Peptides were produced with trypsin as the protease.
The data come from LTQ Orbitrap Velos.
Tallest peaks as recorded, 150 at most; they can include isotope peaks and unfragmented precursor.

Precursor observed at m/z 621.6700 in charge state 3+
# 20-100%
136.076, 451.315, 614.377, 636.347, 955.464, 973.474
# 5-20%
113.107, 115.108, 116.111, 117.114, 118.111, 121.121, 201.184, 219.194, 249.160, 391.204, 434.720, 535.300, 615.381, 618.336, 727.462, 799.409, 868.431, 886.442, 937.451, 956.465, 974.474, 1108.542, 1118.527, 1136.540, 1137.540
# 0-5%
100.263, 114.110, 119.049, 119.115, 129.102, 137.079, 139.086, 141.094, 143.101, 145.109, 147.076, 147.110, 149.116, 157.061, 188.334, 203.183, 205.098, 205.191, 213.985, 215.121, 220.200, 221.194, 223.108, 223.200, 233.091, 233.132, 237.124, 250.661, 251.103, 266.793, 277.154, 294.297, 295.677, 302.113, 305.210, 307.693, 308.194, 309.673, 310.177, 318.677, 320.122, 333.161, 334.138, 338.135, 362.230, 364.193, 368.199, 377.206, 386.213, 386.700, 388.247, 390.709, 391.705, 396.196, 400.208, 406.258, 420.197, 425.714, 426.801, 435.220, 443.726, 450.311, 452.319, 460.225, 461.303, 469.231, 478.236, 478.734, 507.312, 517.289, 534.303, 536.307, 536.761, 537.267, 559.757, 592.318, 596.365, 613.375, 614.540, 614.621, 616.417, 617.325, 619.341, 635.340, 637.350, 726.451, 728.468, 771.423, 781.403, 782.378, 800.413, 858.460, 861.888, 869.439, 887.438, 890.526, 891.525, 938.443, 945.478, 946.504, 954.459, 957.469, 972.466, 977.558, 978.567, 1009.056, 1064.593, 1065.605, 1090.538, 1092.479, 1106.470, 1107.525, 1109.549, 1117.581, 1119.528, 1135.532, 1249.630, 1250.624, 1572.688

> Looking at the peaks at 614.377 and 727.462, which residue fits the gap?
The observed gap, 113.085, agrees with the residue mass of leucine or isoleucine (L/I), 113.084.

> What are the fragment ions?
{"451.315": "y1 +K[iTRAQ8plex]", "614.377": "y2 +Y", "307.693": "y2²⁺", "727.462": "y3 +I", "890.526": "y4 +Y", "977.558": "y5 +S", "1064.593": "y6 +S", "406.258": "b1 +[iTRAQ8plex]-T", "535.300": "b2 +E", "636.347": "b3 +T", "799.409": "b4 +Y", "886.442": "b5 +S", "973.474": "b6 +S", "1136.540": "b7 +Y", "1249.630": "b8 +I", "596.365": "y2-H2O", "517.289": "b2-H2O", "618.336": "b3-H2O", "781.403": "b4-H2O", "868.431": "b5-H2O", "955.464": "b6-H2O", "1118.527": "b7-H2O", "945.478": "a6", "1108.542": "a7", "223.108": "int(YS-CO)", "233.091": "int(YS-H2O)", "249.160": "int(YI-CO)", "251.103": "int(YS)", "277.154": "int(YI)", "320.122": "int(YSS-H2O)", "338.135": "int(YSS)", "136.076": "imm. Y", "305.210": "cleaved tag", "113.107": "tag reporter", "114.110": "tag reporter", "115.108": "tag reporter", "116.111": "tag reporter", "117.114": "tag reporter", "118.111": "tag reporter", "119.115": "tag reporter", "121.121": "tag reporter", "137.079": "imm. Y+i", "308.194": "y2²⁺+i", "452.319": "y1+i", "536.307": "b2+i", "615.381": "y2+i", "619.341": "b3-H2O+i", "637.350": "b3+i", "728.468": "y3+i", "800.413": "b4+i", "869.439": "b5-H2O+i", "887.438": "b5+i", "891.525": "y4+i", "956.465": "b6-H2O+i", "957.469": "b6-H2O+2i", "974.474": "b6+i", "978.567": "y5+i", "1065.605": "y6+i", "1109.549": "a7+i", "1119.528": "b7-H2O+i", "1137.540": "b7+i", "1250.624": "b8+i"}

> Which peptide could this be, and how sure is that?
- [iTRAQ8plex]-TETYSSYIYK[iTRAQ8plex]	secure